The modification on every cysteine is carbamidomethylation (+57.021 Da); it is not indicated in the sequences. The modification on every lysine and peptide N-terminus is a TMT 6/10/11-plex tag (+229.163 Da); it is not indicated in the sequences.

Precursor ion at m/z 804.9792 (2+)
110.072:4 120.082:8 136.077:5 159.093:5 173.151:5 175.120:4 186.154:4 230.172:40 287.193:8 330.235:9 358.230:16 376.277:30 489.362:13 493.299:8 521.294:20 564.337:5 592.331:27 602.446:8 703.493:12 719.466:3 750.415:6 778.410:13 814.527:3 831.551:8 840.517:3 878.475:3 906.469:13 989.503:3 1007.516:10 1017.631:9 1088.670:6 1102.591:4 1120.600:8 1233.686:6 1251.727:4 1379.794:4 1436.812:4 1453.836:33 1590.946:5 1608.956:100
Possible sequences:
- GAYAWQTLLK - 0.99
Mods: only the fixed ones; Precursor neutral mass: 1607.944 Da; Stretches of unproven order: none
Matched peaks:
376.277 y1
489.362 y2
602.446 y3
703.493 y4
831.551 y5
1017.631 y6
1088.670 y7
1251.727 y8
287.193 b1
358.230 b2
521.294 b3
592.331 b4
778.410 b5
906.469 b6
1007.516 b7
1120.600 b8
1233.686 b9
814.527 y5-NH3
989.503 b7-H2O
1102.591 b8-H2O
330.235 a2
493.299 a3
564.337 a4
750.415 a5
878.475 a6
1608.956 parent
136.077 imm Y
159.093 imm W
230.172 tag ion

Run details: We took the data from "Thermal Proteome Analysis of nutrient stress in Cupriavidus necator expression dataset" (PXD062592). In terms of species, the sample is from Cupriavidus necator H16. enzyme=trypsin. MS used: Q Exactive. These are deconvoluted peaks, so an ion of higher charge, the precursor included, can appear at its 1+ m/z.